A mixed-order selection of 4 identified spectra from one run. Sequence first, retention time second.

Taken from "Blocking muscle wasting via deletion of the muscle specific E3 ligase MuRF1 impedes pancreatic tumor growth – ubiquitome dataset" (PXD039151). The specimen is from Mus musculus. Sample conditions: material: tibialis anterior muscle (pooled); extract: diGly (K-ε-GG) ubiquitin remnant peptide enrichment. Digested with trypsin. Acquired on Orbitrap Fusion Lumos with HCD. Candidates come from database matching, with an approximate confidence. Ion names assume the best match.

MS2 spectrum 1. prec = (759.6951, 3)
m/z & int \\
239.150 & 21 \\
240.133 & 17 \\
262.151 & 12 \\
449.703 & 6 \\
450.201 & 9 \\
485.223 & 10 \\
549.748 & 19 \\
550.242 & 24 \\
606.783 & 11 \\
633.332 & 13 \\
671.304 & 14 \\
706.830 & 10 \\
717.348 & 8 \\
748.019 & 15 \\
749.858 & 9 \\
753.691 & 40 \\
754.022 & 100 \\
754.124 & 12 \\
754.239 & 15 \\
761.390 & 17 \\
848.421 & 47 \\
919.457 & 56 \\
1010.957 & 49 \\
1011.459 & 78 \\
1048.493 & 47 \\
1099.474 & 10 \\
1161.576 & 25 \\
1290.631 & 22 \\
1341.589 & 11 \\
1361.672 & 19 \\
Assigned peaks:
262.151,y(2) +SR
633.332,y(4) +K(gg)E
761.390,y(5) +Q
848.421,y(6) +S
919.457,y(7) +A
1048.493,y(8) +E
1161.576,y(9) +L
1290.631,y(10) +E
1361.672,y(11) +A
749.858,y(12)(2+) +H
1010.957,y(16)(2+)
239.150,b(2)-H2O
240.133,b(2)-NH3
449.703,b(7)-H2O(2+)
450.201,b(7)-NH3(2+)
485.223,b(8)-H2O(2+)
1099.474,b(9)-NH3
549.748,b(9)-H2O(2+)
550.242,b(9)-NH3(2+)
606.783,b(10)-NH3(2+)
1341.589,b(11)-NH3
671.304,b(11)-NH3(2+)
706.830,b(12)-NH3(2+)
753.691,precursor-H2O(3+)
754.022,precursor-NH3(3+)
1011.459,y(16)(2+) 13C
Proposed peptides:
#1 QKYEETHAELEASQK(gg)ESR 99%
Elution time: 25.4 minutes

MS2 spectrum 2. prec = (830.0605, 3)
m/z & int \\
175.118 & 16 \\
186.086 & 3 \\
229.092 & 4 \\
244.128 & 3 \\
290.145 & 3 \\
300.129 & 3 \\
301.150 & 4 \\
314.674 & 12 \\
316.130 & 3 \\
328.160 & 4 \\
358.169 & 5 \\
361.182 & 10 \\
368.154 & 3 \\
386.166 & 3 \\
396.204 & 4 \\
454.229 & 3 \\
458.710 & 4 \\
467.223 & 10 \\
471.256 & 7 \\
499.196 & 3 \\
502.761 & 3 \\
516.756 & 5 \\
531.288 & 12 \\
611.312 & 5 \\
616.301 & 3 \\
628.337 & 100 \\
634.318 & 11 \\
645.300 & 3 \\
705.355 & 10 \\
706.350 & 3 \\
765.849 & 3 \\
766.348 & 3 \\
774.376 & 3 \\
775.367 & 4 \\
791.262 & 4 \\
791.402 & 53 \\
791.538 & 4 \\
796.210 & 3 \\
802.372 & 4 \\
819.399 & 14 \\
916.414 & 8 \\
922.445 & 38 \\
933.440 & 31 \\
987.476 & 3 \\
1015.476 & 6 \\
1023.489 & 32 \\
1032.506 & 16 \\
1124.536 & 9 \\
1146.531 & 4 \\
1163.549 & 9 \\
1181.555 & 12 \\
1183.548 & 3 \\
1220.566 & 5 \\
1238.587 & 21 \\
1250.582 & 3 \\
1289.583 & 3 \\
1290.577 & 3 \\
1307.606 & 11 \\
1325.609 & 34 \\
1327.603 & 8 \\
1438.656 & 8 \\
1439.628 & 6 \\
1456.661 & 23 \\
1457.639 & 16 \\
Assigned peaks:
175.118,y(1) +R
290.145,y(2) +D
361.182,y(3) +A
531.288,y(5) +GI
628.337,y(6) +P
314.674,y(6)(2+)
791.402,y(7) +Y
396.204,y(7)(2+)
922.445,y(8) +M
1023.489,y(9) +T
1124.536,y(10) +T
1181.555,y(11) +G
1238.587,y(12) +G
1325.609,y(13) +S
1456.661,y(14) +M
358.169,b(2) +K(gg)D
471.256,b(3) +L
634.318,b(4) +Y
705.355,b(5) +A
819.399,b(6) +N
933.440,b(7) +N
467.223,b(7)(2+)
1032.506,b(8) +V
516.756,b(8)(2+)
1163.549,b(9) +M
1250.582,b(10) +S
1307.606,b(11) +G
611.312,y(6)-NH3
774.376,y(7)-NH3
1220.566,y(12)-H2O
1438.656,y(14)-H2O
1439.628,y(14)-NH3
454.229,b(3)-NH3
616.301,b(4)-H2O
802.372,b(6)-NH3
916.414,b(7)-NH3
458.710,b(7)-NH3(2+)
1015.476,b(8)-NH3
1146.531,b(9)-NH3
1289.583,b(11)-H2O
1290.577,b(11)-NH3
645.300,b(11)-H2O(2+)
186.086,internal AN
229.092,internal NN
300.129,internal ANN
328.160,internal NNV
Proposed peptides:
#1 K(gg)DLYANNVMSGGTTMYPGIADR 99%
Elution time: 54.0 minutes

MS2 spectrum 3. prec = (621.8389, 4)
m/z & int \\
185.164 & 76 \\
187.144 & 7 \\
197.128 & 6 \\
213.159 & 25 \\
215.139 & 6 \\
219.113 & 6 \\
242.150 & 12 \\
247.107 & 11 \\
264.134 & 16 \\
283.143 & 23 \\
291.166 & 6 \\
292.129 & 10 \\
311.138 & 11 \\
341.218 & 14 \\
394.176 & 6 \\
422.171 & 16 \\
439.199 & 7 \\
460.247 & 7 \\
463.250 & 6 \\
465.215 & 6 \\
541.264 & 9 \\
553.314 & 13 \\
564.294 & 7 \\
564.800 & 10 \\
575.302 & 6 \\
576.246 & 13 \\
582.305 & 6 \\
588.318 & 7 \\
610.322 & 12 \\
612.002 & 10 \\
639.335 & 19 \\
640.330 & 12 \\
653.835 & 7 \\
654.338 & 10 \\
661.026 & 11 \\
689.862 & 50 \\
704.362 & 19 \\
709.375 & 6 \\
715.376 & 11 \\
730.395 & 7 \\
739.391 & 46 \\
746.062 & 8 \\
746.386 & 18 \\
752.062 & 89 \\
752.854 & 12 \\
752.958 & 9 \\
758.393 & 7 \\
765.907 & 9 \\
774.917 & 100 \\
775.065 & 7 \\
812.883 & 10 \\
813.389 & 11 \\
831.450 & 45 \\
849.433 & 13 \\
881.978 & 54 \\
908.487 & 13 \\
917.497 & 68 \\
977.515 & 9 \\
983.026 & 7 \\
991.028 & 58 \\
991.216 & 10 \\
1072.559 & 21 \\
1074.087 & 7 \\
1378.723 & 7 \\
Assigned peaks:
291.166,y(3) +SGK
463.250,y(5) +AT
849.433,y(8) +KEE
977.515,y(9) +K
553.314,y(10)(2+) +K
639.335,y(12)(2+) +GD
1378.723,y(13) +T
689.862,y(13)(2+)
460.247,y(13)(3+)
739.391,y(14)(2+) +V
774.917,y(15)(2+) +A
831.450,y(16)(2+) +I
881.978,y(17)(2+) +T
588.318,y(17)(3+)
917.497,y(18)(2+) +A
612.002,y(18)(3+)
991.028,y(19)(2+) +F
661.026,y(19)(3+)
1072.559,y(20)(2+) +Y
715.376,y(20)(3+)
213.159,b(2) +VI
341.218,b(3) +Q
730.395,y(14)-H2O(2+)
765.907,y(15)-H2O(2+)
908.487,y(18)-H2O(2+)
185.164,a(2)
187.144,internal TI-CO
197.128,internal TI-H2O
215.139,internal TI
219.113,internal FA
242.150,internal IQ
264.134,internal QY-CO
283.143,internal YF-CO
292.129,internal QY
311.138,internal YF
439.199,internal QYF
Proposed peptides:
#1 VIQYFATIAVTGDKKKEEATSGK 99%
Elution time: 52.0 minutes

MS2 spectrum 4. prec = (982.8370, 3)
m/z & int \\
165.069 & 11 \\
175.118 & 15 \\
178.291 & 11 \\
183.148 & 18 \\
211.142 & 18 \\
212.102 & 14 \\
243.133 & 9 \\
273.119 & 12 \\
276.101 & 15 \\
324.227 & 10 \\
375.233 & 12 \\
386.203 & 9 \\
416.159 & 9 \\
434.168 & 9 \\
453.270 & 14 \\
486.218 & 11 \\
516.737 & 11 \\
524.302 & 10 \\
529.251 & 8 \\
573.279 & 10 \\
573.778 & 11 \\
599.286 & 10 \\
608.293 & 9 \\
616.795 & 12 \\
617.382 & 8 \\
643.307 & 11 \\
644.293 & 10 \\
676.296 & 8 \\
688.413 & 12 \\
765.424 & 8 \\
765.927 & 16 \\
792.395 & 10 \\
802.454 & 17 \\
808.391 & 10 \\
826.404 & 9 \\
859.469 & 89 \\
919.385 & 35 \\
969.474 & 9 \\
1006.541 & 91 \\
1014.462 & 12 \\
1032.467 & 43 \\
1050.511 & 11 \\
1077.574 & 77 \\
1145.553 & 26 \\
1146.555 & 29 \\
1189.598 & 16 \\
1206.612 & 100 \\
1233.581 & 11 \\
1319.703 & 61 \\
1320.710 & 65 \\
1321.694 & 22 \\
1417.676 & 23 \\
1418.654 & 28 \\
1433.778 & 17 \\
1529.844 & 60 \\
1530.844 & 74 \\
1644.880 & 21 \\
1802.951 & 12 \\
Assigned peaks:
175.118,y(1) +R
375.233,y(3) +TV
617.382,y(4) +K(gg)
688.413,y(5) +A
802.454,y(6) +N
859.469,y(7) +G
1006.541,y(8) +F
1077.574,y(9) +A
1206.612,y(10) +E
1319.703,y(11) +L
1529.844,y(13) +PL
765.424,y(13)(2+)
276.101,b(2) +M(ox)Q
434.168,b(4) +GT
676.296,b(6) +LE
919.385,b(8) +DQ
1032.467,b(9) +I
1145.553,b(10) +I
1417.676,b(13) +SAN
1189.598,y(10)-NH3
212.102,b(2)-CH4SO
416.159,b(4)-H2O
529.251,b(5)-H2O
1014.462,b(9)-H2O
183.148,internal PL-CO
211.142,internal PL
243.133,internal LE
273.119,internal SAN
324.227,internal PLL
386.203,internal ISAN
453.270,internal PLLE
486.218,internal LEDQ
1146.555,b(10) 13C
1320.710,y(11) 13C
1530.844,y(13) 13C
Proposed peptides:
#1 M(ox)QGTLEDQIISANPLLEAFGNAK(gg)TVR 99%
Elution time: 78.1 minutes